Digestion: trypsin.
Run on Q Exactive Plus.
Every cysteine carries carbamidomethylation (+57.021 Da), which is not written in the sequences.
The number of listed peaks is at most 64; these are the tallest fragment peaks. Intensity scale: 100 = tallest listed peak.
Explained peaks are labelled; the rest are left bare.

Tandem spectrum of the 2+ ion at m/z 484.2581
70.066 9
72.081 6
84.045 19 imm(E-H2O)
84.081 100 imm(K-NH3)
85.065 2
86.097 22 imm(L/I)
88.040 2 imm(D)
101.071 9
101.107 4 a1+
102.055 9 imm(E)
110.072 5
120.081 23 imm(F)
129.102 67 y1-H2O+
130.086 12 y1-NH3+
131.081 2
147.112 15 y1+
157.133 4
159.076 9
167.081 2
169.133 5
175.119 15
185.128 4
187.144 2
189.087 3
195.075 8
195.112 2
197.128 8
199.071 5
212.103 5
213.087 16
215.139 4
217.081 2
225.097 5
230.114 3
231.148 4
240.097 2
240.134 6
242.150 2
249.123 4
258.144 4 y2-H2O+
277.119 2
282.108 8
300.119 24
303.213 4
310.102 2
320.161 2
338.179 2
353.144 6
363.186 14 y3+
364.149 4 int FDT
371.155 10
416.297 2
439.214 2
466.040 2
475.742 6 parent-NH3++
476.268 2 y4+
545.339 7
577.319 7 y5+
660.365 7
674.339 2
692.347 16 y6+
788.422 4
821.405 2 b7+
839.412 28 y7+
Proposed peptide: KFDTISEK [99%]
Chemical formula: C43H70N10O15
Mass error: -0.6 ppm
Intensity explained: 60%
Cleavages seen: 6 of 7
From protein: Antithrombin-III (SERPINC1, P41361)
Observed mass: 966.502 Da